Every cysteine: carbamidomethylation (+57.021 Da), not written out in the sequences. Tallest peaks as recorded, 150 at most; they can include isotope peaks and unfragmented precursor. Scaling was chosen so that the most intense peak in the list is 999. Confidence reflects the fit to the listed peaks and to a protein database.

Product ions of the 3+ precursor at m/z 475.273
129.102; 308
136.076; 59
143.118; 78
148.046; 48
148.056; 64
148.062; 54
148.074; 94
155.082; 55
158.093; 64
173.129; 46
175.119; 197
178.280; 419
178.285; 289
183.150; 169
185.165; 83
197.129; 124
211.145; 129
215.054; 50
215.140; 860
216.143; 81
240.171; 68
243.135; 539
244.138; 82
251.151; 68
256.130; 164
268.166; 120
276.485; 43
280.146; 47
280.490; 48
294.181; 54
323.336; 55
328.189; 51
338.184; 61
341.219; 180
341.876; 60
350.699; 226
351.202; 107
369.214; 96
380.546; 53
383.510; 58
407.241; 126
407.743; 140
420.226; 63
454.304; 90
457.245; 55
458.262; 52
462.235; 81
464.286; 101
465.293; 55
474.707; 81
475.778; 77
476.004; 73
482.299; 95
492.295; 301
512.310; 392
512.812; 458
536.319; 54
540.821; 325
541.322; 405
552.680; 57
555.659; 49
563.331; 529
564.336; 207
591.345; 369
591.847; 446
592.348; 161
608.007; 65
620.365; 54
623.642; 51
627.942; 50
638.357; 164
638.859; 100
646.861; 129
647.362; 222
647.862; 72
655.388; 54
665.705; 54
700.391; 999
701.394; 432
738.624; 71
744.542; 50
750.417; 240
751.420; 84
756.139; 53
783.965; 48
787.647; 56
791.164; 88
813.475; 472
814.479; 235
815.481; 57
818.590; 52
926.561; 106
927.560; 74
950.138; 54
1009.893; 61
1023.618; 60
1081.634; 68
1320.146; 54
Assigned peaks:
m/z 175.12: y1+ +R
m/z 492.30: y4+ +GLF
m/z 563.33: y5+ +A
m/z 700.39: y6+ +H
m/z 350.70: y6++
m/z 813.48: y7+ +L
m/z 407.24: y7++
m/z 926.56: y8+ +L
m/z 1023.62: y9+ +P
m/z 512.31: y9++
m/z 540.82: y10++ +G
m/z 591.35: y11++ +T
m/z 243.14: b2+ +LE
m/z 158.09: y1-NH3+
m/z 646.86: y12-H2O++
m/z 215.14: a2+
m/z 155.08: internal GP
m/z 183.15: internal PL-CO
m/z 211.15: internal PL
m/z 251.15: internal LH
m/z 256.13: internal TGP
m/z 268.17: internal GPL
m/z 369.21: internal TGPL
m/z 216.14: a2+ isotope
m/z 244.14: b2+ isotope
m/z 351.20: y6++ isotope
m/z 512.81: y9++ isotope
m/z 541.32: y10++ isotope
m/z 564.34: y5+ isotope
m/z 591.85: y11++ isotope
m/z 592.35: y11++ 2nd isotope
m/z 701.39: y6+ isotope
m/z 814.48: y7+ isotope
m/z 815.48: y7+ 2nd isotope
m/z 927.56: y8+ isotope
Best match: LETGPLLHAGLFR
Match confidence: 0.99
Mods: none
Chemical formula: C66H106N18O17
Monoisotopic mass: 1422.7983 Da
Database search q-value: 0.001
Precursor neutral mass: 1422.797 Da
Order not fixed by the main ion series: L1-E2, G10-F12

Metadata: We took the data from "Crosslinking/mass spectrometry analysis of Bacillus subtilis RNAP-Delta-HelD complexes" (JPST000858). The sample: organism: Bacillus subtilis; material: purified RNA polymerase complex; genotype: RNAP from helD and rpoE (delta) deletion strain; treatment: delta added; extract: SEC-enriched crosslinked peptides; fraction: SEC fraction 9. Enzyme: trypsin. Mass spectrometer: Orbitrap Fusion Lumos.